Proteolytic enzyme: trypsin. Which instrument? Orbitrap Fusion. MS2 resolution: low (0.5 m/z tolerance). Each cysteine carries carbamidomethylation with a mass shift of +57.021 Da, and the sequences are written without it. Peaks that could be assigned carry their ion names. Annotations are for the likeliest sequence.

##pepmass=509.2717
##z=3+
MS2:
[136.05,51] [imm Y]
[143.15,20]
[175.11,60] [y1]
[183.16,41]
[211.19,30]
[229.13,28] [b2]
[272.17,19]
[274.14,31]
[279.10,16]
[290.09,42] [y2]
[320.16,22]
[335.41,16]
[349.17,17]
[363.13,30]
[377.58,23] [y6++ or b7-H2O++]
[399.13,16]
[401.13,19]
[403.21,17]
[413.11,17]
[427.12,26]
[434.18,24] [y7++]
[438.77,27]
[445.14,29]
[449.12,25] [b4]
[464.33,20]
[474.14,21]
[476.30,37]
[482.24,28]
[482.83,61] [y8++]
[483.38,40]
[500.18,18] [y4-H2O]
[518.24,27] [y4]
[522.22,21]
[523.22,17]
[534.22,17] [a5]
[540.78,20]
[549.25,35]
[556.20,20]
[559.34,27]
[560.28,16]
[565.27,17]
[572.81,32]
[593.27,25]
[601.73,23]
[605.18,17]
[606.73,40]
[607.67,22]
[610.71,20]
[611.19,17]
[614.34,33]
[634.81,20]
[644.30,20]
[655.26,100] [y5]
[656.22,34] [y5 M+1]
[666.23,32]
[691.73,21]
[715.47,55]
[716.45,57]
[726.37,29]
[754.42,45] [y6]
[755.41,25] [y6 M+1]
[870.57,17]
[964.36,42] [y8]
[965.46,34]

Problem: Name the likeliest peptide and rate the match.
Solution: LDYGLPLVHLDDR - high

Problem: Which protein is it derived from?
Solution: Polypeptide-transport-associated, ShlB-type (Tery_1533, Q115L0), residues 662 to 674.